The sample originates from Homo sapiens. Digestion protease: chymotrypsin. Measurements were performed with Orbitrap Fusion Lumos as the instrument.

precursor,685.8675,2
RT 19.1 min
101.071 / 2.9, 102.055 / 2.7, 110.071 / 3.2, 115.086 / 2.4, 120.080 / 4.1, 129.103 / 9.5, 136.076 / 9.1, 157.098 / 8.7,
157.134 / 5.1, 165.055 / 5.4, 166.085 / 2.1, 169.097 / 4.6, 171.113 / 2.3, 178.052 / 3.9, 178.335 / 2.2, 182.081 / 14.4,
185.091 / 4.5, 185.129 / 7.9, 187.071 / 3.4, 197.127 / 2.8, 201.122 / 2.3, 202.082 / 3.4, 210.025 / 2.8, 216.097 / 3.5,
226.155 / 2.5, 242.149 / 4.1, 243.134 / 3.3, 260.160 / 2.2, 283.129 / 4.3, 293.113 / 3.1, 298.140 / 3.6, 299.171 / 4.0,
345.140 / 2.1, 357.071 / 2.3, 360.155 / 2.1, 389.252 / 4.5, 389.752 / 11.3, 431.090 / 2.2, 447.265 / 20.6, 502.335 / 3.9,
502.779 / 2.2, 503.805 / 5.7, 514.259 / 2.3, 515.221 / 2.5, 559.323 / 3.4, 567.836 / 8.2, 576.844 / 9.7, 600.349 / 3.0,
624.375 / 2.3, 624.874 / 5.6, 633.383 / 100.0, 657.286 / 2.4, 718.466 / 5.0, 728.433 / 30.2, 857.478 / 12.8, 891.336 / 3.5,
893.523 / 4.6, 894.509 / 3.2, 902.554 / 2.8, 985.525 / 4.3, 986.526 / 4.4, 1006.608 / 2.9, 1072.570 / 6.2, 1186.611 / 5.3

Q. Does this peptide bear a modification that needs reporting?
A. Nope.

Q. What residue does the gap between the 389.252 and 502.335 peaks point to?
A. The difference is 113.083, which corresponds to leucine or isoleucine (L/I), residue mass 113.084.

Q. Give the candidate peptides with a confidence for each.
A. IANSQEPEIRLT
Probability: 99%
Other possibilities: none

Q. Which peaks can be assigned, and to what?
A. 101.071 (immonium Q) | 102.055 (y1-18) | 157.134 (a2) | 185.129 (b2) | 299.171 (b3) | 345.140 (int SQE) | 389.252 (y3) | 502.335 (y4) | 514.259 (b5) | 728.433 (y6) | 857.478 (y7) | 985.525 (y8) | 986.526 (y8 isotope) | 1072.570 (y9) | 1186.611 (y10)

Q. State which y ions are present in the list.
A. y3, y4, y6, y7, y8, y9 and y10.

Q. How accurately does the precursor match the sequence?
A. The calculated m/z comes out at 685.8673, for an error of +0.2 ppm.